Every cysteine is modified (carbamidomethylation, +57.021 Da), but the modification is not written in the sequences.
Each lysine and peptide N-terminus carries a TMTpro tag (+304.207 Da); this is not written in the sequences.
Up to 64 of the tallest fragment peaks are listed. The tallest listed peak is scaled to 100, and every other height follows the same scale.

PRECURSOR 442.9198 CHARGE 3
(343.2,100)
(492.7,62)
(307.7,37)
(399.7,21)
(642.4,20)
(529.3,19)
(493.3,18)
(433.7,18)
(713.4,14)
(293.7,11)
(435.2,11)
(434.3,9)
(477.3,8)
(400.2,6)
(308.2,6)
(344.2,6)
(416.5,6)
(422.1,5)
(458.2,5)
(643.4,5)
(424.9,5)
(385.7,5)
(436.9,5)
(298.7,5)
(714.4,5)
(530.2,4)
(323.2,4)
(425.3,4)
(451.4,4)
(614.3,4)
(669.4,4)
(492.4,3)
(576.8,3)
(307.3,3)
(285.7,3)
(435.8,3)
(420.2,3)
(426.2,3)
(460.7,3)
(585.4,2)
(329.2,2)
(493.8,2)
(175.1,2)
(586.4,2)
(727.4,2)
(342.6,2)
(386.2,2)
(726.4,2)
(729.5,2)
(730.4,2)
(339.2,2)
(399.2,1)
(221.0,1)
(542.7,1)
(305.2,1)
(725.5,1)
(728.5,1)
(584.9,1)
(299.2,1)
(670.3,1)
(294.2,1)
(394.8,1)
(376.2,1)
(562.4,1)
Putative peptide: ATHALADPAR
Confidence: near certain, 99%
Modified residues: only the fixed ones | Calculated mass: 1325.7376 Da | Error: -0.1 ppm | Matched intensity: 64% | Backbone bonds with an ion: 7 of 9 | Protein: Bacterial transcriptional activator domain-containing protein (KY5_4695, A0A291QE28) | Protein positions: 970-979 | Protein's organism: Streptomyces formicae | Neutral mass: 1325.738 Da | Residues whose order the peaks leave open: A1-T2, P8-A9
Interpreted peaks: 175.1 -> y1, 307.7 -> b3++, 343.2 -> y3, 399.7 -> b5++, 435.2 -> b6++, 458.2 -> y4, 477.3 -> b2, 492.7 -> b7++, 529.3 -> y5, 530.2 -> y5 isotope, 576.8 -> b9++, 614.3 -> b3, 642.4 -> y6, 643.4 -> y6 isotope, 713.4 -> y7, 714.4 -> y7 isotope

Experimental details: Sample source (organism): Streptomyces formicae. The sample: material: whole-cell biomass; medium: SFM agar; time: 5 days growth. Proteins were cut into peptides with trypsin. Which instrument and fragmentation? Orbitrap Eclipse and CID. Fragment m/z values are accurate only to about 0.5.